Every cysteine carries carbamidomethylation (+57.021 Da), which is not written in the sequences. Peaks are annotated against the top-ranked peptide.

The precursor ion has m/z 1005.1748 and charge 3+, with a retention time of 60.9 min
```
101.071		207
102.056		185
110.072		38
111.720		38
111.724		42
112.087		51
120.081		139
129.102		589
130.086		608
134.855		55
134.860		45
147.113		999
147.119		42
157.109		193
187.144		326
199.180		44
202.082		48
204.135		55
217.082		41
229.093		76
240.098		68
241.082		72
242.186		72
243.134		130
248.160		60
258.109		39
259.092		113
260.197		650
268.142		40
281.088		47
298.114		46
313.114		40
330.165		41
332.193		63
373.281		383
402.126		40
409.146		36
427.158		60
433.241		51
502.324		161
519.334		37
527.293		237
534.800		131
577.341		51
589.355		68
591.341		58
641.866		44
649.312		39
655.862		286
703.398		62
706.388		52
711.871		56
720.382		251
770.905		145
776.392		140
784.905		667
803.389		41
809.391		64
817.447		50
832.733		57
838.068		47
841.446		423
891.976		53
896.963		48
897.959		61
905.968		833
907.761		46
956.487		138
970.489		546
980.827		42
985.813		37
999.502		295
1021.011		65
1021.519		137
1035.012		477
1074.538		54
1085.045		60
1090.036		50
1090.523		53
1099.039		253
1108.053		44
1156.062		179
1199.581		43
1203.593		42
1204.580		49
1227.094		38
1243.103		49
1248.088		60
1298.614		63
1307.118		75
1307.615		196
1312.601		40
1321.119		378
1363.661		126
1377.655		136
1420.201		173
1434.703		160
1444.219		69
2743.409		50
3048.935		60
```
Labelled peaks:
y1 +K: 147.113
y2 +L: 260.197
y3 +L: 373.281
y3^2: 187.144
y4 +E: 502.324
y5 +S: 589.355
y6 +N: 703.398
y7 +N: 817.447
y9 +EQ: 1074.538
y10 +E: 1203.593
b4: 527.293
b9^2: 534.800
b10^2 +L: 591.341
b11^2 +E: 655.862
b12^2 +E: 720.382
b13^2 +E: 784.905
b14^2 +L: 841.446
b15^2 +E: 905.968
b16^2 +E: 970.489
b17^2 +E: 1035.012
b18^2 +Q: 1099.039
b19^2 +N: 1156.062
b22^2 +NSE: 1321.119
b23^2 +L: 1377.655
y1-H2O: 129.102
y1-NH3: 130.086
y2-H2O: 242.186
y24-H2O^2: 1420.201
b2-NH3: 268.142
b12-NH3^2: 711.871
b13-NH3^2: 776.392
b15-H2O^2: 896.963
b18-H2O^2: 1090.036
b18-NH3^2: 1090.523
b20-NH3^2: 1204.580
b21-NH3^2: 1248.088
b22-NH3^2: 1312.601
precursor-NH3^3: 999.502
int(NS): 202.082
int(SE): 217.082
int(NN): 229.093
int(EQ-H2O): 240.098
int(EE-H2O): 241.082
int(LE): 243.134
int(EQ): 258.109
int(EE): 259.092
int(SEL): 330.165
Q immonium: 101.071
E immonium: 102.056
R-NH3 immonium: 112.087
Proposed peptide: RQLEGRLSQLEEELEEEQNNSELLK
Conf.: very high, 99%
Close rivals: -
Monoisotopic mass: 3012.5000 Da
Precursor error: +0.9 ppm
Protein: Myosin-14 (Myh14, Q6URW6)
Location: 1753-1777
Residues the ladder does not order: R1-E4, G5-Q9

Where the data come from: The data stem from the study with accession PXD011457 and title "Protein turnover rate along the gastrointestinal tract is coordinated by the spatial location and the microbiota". Organism(s): Mus musculus. Sample details: treatment: germ-free. Peptides were produced with trypsin as the protease. Dissociation method: HCD.